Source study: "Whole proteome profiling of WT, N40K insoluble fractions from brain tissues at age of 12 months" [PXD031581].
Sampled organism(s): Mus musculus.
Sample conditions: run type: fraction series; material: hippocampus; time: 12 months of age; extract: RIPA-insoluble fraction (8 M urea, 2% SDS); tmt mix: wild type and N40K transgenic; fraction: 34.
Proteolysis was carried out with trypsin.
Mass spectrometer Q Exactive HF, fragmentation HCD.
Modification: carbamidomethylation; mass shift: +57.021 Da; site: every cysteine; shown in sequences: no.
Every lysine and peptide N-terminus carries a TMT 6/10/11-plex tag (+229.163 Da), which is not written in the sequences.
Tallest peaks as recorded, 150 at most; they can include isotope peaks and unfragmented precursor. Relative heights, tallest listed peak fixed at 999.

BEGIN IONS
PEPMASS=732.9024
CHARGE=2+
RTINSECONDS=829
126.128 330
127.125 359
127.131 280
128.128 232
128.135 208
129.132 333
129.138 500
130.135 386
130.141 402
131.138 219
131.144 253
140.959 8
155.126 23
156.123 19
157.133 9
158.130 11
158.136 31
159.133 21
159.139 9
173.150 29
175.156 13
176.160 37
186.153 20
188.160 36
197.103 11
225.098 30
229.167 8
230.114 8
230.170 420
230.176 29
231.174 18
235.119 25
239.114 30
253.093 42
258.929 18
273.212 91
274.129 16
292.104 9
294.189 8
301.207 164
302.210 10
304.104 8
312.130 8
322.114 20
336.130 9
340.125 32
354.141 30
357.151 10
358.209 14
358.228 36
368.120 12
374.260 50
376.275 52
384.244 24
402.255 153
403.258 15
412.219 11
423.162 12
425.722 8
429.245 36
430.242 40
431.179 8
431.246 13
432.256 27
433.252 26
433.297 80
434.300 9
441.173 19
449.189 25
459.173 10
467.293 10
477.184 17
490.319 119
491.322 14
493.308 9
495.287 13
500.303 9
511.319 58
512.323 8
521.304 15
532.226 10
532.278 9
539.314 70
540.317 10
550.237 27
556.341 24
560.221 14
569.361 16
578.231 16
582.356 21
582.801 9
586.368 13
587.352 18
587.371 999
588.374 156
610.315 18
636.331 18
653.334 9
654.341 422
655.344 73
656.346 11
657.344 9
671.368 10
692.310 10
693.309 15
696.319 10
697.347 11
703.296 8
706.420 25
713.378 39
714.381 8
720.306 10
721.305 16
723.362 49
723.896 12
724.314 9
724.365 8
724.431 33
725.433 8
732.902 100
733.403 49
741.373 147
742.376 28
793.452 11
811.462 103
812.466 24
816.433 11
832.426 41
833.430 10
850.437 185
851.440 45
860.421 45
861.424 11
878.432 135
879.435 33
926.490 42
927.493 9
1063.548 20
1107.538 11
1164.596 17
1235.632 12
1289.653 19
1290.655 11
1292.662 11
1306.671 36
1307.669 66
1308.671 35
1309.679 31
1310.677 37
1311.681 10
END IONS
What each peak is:
mz,ion
376.28,y1 +K
433.30,y2 +G
490.32,y3 +G
587.37,y4 +P
724.43,y5 +H
811.46,y6 +S
926.49,y7 +D
1063.55,y8 +H
532.28,y8^2
1164.60,y9 +T
582.80,y9^2
301.21,b1 +A
402.26,b2 +T
539.31,b3 +H
654.34,b4 +D
741.37,b5 +S
878.43,b6 +H
569.36,y4-18
793.45,y6-18
384.24,b2-18
521.30,b3-18
636.33,b4-18
723.36,b5-18
860.42,b6-18
273.21,a1
374.26,a2
511.32,a3
713.38,a5
850.44,a6
723.90,p-18^2
732.90,p^2
197.10,SH-28 internal
225.10,SH internal
235.12,HP internal
239.11,TH internal
253.09,HD internal
322.11,HDS-18 internal
336.13,THD-18 internal
340.13,HDS internal
354.14,THD internal
441.17,THDS internal
477.18,HDSH internal
230.17,whole tag
126.13,reporter ion
127.13,reporter ion
127.13,reporter ion
128.13,reporter ion
128.14,reporter ion
129.13,reporter ion
129.14,reporter ion
130.14,reporter ion
130.14,reporter ion
131.14,reporter ion
131.14,reporter ion
231.17,whole tag M+1
302.21,b1 M+1
403.26,b2 M+1
434.30,y2 M+1
491.32,y3 M+1
512.32,a3 M+1
540.32,b3 M+1
588.37,y4 M+1
655.34,b4 M+1
656.35,b4 M+2
657.34,b4 M+3
714.38,a5 M+1
724.37,b5-18 M+1
725.43,y5 M+1
733.40,p^2 M+1
742.38,b5 M+1
812.47,y6 M+1
851.44,a6 M+1
861.42,b6-18 M+1
879.44,b6 M+1
927.49,y7 M+1
Possible identities:
1. ATHDSHPGGK (99%)
Mods: only the fixed ones | Formula: C57[13C]8H103N17[15N]2O19 | Calculated mass: 1463.7887 Da | Error: +1.1 ppm | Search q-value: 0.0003 | Taxon: Mus musculus